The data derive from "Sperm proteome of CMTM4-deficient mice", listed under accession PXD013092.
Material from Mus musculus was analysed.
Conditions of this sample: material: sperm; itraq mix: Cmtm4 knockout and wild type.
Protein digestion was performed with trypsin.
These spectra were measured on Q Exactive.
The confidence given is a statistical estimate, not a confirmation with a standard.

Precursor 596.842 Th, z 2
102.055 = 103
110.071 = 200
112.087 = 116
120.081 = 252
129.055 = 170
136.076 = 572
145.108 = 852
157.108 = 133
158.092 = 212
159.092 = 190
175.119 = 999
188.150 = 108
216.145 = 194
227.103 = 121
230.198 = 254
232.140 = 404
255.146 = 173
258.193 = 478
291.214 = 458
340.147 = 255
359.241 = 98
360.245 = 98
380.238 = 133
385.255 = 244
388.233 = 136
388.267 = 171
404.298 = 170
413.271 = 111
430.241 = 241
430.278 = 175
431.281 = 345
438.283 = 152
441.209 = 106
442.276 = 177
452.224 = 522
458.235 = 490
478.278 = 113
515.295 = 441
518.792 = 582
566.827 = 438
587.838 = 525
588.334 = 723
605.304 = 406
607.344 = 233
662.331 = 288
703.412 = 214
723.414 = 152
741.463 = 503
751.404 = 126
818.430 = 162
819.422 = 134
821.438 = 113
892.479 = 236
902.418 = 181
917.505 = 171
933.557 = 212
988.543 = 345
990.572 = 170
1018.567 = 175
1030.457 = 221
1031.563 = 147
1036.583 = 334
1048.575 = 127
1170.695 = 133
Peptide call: (itraq4)-AVDSLVPIGR and a sodium ion in place of a proton (+21.982 Da), position not fixed by the fragments
Estimated probability: 0.90
Also possible: none close
Neutral mass: 1191.669 Da
Annotated peaks:
- immonium R-NH3, 112.087
- intact tag, 145.108
- y1-H2O, 157.108
- y1-NH3, 158.092
- y1, 175.119
- a1, 188.150
- b1, 216.145
- y2, 232.140
- y4, 442.276
- b3, 452.224
- prec-H2O++, 587.838
- prec-NH3++, 588.334
- a6, 723.414
- y7, 741.463
- b6, 751.404
- a9, 990.572
- b9, 1018.567